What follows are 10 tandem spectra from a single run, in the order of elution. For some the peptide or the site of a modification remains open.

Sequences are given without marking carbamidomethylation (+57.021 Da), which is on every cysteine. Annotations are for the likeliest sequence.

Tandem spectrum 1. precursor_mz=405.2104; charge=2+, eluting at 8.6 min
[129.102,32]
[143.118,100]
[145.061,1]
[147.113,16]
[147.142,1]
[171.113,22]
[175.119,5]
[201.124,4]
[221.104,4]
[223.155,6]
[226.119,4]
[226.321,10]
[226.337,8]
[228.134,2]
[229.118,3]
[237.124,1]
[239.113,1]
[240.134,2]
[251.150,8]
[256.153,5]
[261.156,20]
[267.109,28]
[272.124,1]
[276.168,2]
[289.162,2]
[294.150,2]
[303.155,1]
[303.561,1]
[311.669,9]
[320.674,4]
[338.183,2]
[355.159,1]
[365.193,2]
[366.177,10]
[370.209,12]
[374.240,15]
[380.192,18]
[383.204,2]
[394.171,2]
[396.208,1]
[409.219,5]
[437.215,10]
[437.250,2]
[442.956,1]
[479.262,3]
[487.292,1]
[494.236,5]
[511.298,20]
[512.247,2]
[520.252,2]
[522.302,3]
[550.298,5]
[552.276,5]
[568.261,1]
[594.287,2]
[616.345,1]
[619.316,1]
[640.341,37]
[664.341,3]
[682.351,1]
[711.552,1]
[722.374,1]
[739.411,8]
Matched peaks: y1 +K 147.113, y3 +GG 261.156, y5 +AF 479.262, y5 2+ 240.134, y1-H2O 129.102, b2-H2O 226.119, prec-H2O 2+ 396.208
Likeliest peptide: KDSAFGGK, moderate
Probable second peptide in the scan: AVEHINK (2+), giving b2 171.113, y3 374.240, b4 437.215, y4 511.298, b5 550.298, y5 640.341, b6 664.341, y6 739.411

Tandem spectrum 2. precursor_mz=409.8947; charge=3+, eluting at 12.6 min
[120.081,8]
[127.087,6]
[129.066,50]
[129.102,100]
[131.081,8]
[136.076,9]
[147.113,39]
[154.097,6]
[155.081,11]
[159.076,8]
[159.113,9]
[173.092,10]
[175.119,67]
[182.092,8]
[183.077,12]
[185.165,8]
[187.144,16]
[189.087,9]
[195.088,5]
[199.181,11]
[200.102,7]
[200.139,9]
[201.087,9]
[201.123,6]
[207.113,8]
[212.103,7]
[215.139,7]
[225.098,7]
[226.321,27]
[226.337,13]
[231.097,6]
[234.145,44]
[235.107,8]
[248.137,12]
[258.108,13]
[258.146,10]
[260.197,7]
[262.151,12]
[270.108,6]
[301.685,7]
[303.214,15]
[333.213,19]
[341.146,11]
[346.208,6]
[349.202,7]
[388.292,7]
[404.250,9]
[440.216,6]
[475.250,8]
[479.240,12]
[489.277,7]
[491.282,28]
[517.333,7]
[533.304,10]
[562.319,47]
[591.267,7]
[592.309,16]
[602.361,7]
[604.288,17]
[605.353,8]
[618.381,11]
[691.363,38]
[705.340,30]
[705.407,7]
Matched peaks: y1 +K 147.113, y2 +I 260.197, y3 +K 388.292, y4 +E 517.333, y5 +T 618.381, y6 +S 705.407, b2 +AQ 200.102, y1-H2O 129.102, b2-H2O 182.092, b2-NH3 183.077
Likeliest peptide: AQHSVSTEKIK, high
Modifications: none; Calculated monoisotopic mass: 1226.6619 Da
Probable second peptide in the scan: GAEASAVSK (2+), giving b2 129.066, y2 234.145, b3 258.108, y3 333.213, y4 404.250, y5 491.282, y6 562.319, y7 691.363

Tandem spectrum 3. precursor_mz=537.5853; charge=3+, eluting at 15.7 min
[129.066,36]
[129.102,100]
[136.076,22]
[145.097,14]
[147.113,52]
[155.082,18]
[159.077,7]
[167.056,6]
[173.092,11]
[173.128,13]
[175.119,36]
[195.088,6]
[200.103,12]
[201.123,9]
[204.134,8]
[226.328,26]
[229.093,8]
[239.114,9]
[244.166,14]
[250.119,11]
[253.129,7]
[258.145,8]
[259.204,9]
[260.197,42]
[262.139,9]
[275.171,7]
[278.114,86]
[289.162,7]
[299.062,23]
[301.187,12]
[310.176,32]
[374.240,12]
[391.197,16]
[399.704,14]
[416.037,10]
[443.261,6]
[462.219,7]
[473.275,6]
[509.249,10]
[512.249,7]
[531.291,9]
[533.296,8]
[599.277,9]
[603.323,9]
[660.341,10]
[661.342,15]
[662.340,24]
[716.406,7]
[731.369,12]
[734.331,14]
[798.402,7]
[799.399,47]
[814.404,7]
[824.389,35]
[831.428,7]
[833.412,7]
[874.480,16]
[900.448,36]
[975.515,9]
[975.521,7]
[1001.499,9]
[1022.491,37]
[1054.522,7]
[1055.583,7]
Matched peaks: y1 +K 147.113, y4 +GEE 462.219, y5 +H 599.277, y7 +PQ 824.389, y9 +PT 1022.491, b2 +GA 129.066, b3 +A 200.103, y1-H2O 129.102, y2-H2O 258.145, b4-H2O 239.114
Likeliest peptide: GAAGGSSTPTPQHGEEK, high
Modifications: none; Calculated monoisotopic mass: 1609.7332 Da

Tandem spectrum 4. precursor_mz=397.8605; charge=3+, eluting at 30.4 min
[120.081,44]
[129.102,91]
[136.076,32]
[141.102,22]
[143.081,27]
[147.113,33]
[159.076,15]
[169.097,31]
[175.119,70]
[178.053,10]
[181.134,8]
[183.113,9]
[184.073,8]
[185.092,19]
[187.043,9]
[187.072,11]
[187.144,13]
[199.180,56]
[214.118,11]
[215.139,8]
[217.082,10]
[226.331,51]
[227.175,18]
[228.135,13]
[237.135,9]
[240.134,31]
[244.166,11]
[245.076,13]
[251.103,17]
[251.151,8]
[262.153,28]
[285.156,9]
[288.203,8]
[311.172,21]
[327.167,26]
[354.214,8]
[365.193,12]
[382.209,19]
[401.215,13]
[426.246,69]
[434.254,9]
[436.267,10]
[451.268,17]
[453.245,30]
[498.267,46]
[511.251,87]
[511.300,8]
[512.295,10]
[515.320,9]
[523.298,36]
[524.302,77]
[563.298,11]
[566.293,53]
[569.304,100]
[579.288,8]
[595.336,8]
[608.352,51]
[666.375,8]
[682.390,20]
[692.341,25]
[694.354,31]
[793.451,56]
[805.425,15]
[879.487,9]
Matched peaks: y1 +R 175.119, y3 +MK 434.254, y4 +E 563.298, y5 +E 692.341, y6 +L 805.425, b2 +AA 143.081
Likeliest peptide: AADELEEMKR, high
Modifications: none; Calculated monoisotopic mass: 1190.5601 Da
Probable second peptide in the scan: AAPAAAAAAPPGPR (3+), giving b3 240.134, b4 311.172, b5 382.209, y4 426.246, b6 453.245, y5 523.298

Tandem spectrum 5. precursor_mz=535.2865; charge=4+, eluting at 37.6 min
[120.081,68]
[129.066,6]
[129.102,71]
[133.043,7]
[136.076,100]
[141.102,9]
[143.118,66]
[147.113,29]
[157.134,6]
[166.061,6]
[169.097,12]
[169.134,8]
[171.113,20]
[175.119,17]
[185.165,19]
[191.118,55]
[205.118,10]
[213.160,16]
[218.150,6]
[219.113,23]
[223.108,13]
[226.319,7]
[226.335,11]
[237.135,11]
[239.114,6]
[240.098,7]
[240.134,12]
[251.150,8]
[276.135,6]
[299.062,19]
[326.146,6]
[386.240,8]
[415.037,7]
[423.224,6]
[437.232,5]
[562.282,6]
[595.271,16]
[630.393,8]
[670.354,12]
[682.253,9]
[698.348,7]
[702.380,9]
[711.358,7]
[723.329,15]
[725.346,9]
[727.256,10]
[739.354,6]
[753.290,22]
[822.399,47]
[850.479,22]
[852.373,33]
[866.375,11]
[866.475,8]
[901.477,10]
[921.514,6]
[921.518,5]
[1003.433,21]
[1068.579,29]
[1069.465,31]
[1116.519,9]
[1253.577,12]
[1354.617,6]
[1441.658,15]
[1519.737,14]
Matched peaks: y1 +K 147.113, y2 +A 218.150, y5 +EQS 562.282, y6 +Y 725.346, y7 +P 822.399, y14 1519.737, b2 +AV 171.113, y1-H2O 129.102, a2 143.118, immonium Y 136.076
Likeliest peptide: AVLVVHPDKATGQPYEQSAK, high
Modifications: none; Calculated monoisotopic mass: 2137.1168 Da
Probable second peptide in the scan: YSTHLHLAEDCMK (3+), giving y5 682.253, b6 739.354, y6 753.290, y7 866.375, y8 1003.433, y9 1116.519, y10 1253.577, y11 1354.617, y12 1441.658

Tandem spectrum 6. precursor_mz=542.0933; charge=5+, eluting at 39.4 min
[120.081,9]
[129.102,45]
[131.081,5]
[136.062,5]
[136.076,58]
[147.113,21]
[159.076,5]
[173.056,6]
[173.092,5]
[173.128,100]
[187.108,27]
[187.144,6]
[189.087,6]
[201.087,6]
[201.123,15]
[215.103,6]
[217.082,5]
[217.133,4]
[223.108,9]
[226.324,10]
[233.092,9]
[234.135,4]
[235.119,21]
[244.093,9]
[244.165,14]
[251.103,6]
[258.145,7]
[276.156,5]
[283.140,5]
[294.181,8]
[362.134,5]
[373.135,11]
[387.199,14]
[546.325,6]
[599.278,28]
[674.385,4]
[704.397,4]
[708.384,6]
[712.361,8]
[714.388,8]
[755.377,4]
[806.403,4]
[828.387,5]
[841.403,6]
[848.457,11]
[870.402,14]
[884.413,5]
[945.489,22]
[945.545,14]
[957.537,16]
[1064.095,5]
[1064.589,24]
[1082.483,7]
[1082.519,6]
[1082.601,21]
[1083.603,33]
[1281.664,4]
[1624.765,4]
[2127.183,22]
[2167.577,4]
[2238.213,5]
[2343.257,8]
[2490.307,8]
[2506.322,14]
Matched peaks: y1 +K 147.113, y2 +P 244.165, y5 +SSK 546.325, y6 +Q 674.385, y9 +PSV 957.537, y19 2127.183, y19 2+ 1064.095, y21 +SE 2343.257, y22 +Y 2506.322, b2 +SL 201.123, y1-H2O 129.102, y20-H2O 2238.213, a2 173.128, immonium F 120.081, immonium Y 136.076
Likeliest peptide: SLYSEPFKESPKVEKPSVQSSKPK, high
Modifications: none; Calculated monoisotopic mass: 2705.4276 Da

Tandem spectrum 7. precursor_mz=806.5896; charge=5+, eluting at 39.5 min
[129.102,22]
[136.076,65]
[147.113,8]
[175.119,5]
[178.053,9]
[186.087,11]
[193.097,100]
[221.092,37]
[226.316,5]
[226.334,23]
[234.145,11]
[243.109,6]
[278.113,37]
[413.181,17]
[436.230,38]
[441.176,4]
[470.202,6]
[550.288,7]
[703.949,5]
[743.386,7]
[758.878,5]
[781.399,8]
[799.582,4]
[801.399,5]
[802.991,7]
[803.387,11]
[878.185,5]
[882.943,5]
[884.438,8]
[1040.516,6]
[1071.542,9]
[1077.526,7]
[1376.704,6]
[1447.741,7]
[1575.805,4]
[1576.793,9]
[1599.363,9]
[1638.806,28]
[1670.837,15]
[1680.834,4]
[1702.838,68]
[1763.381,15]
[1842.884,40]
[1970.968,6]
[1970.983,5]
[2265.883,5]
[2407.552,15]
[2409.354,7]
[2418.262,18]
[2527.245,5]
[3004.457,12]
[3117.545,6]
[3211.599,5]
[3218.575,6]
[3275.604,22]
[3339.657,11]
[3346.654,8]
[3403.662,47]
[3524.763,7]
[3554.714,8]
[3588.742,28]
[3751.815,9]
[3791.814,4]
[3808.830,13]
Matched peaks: y1 +K 147.113, y2 +S 234.145, y13 1376.704, y14 +A 1447.741, y15 +E 1576.793, y17 +HE 1842.884, y18 +K 1970.983, y24 2527.245, y28 3004.457, y29 +L 3117.545, y30 +T 3218.575, y31 +G 3275.604, y32 +A 3346.654, y33 +G 3403.662, y35 +GQ 3588.742, y36 +Y 3751.815, y37 +G 3808.830, b2 +GY 221.092, b3 +G 278.113, b4 +Y 441.176, y1-H2O 129.102, y31-CH4SO 3211.599, y33-CH4SO 3339.657, y35-CH4SO 3524.763, y37-NH3 3791.814, a2 193.097, a4 413.181, prec-H2O 5+ 802.991, int. GQ 186.087, int. GQG 243.109, immonium Y 136.076
Likeliest peptide: GYGYGQGAGTLSM[+15.9949]DKGESLGIKHEEAPGHRPTTNPNASK, high
Modifications: oxidation on M13; Calculated monoisotopic mass: 4027.9083 Da

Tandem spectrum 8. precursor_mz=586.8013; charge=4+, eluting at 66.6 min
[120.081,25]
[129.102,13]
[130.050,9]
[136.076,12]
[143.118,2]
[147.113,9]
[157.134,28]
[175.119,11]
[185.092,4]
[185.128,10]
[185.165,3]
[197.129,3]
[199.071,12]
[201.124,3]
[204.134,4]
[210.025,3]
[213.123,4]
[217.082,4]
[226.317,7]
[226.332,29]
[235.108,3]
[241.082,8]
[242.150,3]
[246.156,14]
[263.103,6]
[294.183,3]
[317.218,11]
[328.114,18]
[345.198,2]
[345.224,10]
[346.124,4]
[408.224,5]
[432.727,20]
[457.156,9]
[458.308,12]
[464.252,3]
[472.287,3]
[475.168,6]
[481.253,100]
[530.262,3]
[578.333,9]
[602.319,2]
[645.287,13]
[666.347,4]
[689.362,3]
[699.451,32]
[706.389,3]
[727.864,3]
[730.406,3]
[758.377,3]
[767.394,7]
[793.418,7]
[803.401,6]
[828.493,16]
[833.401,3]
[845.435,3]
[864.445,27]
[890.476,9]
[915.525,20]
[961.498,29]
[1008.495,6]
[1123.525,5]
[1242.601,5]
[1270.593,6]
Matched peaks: y1 +K 147.113, y2 +F 294.183, y3 +N 408.224, y5 +GL 578.333, y6 +Q 706.389, y7 +S 793.418, y8 +P 890.476, y13 3+ 464.252, y20 3+ 758.377, b2 +AL 185.128, b13 2+ 727.864, y1-H2O 129.102, y6-NH3 689.362, b14-H2O 2+ 767.394, a2 157.134, immonium F 120.081, immonium Y 136.076
Likeliest peptide: ALFDYDKTKDSGLPSQGLNFK, very high
Modifications: none; Calculated monoisotopic mass: 2343.1747 Da

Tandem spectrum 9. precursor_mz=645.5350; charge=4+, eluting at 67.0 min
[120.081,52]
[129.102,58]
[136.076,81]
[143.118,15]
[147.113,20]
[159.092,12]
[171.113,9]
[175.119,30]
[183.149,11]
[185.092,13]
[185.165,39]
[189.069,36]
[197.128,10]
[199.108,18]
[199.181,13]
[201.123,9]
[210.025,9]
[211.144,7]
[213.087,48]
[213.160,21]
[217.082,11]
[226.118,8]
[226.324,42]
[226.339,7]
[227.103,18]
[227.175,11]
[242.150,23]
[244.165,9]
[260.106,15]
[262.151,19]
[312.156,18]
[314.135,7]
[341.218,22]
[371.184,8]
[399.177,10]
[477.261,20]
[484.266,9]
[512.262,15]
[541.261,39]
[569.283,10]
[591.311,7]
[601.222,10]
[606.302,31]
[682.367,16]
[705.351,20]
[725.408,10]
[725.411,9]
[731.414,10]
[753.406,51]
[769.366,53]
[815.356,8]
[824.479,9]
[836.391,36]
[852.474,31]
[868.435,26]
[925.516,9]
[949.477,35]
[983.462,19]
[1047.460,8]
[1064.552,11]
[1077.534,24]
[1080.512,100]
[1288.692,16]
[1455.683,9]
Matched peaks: y6 601.222, y8 +TL 815.356, y10 +KH 1080.512, y11 3+ +D 399.177, y13 +LF 1455.683, y19 2+ 1047.460, b2 +MG 189.069, b3 +A 260.106, y2-H2O 217.082, int. GAP 226.118, int. PES 314.135, immonium F 120.081, immonium Y 136.076
Likeliest peptide: MGAPESGMAEYLFDKHTLGHGDES, high
Modifications: none; Calculated monoisotopic mass: 2578.1104 Da

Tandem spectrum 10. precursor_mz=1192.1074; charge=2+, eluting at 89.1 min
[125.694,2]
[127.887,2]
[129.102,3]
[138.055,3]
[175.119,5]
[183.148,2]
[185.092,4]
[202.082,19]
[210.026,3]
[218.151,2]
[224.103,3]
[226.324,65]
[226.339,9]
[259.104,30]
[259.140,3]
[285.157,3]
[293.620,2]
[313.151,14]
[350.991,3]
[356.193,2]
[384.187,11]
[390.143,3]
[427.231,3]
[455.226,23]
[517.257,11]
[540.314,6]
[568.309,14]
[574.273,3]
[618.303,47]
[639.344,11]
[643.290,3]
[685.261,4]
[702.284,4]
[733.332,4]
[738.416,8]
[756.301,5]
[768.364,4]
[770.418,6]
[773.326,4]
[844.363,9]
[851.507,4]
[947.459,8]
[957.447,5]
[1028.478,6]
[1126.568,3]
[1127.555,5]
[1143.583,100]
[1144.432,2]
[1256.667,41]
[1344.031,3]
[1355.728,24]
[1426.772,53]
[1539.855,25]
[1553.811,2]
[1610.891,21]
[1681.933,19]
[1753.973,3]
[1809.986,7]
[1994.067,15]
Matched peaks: y1 +R 175.119, y4 +PMN 517.257, y5 +T 618.303, y6 +D 733.332, y8 +TL 947.459, y10 +PV 1143.583, y11 +L 1256.667, y12 +V 1355.728, y13 +A 1426.772, y14 +I 1539.855, y15 +A 1610.891, y16 +A 1681.933, y18 +GA 1809.986, y20 +PS 1994.067, b2 +NS 202.082, b3 +G 259.104, b4 +M 390.143, b8 702.284, b9 +A 773.326, b10 +A 844.363, b11 +I 957.447, b12 +A 1028.478, b13 +V 1127.555, y10-NH3 1126.568, b8-NH3 685.261, b9-NH3 756.301, int. PS 185.092, int. PSGA 313.151, int. PSGAA 384.187, int. PSGAAA 455.226
Likeliest peptide: NSGMPSGAAAIAVLPVTLDTPMNR, very high
Modifications: none; Calculated monoisotopic mass: 2382.2036 Da

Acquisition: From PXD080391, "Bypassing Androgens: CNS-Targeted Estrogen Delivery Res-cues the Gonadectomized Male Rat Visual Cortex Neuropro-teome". Organism(s): Rattus norvegicus. Recorded for this sample: strain: Brown Norway; material: visual cortex. Peptides were produced with trypsin as the protease. Mass spectrometer used: Orbitrap Exploris 480.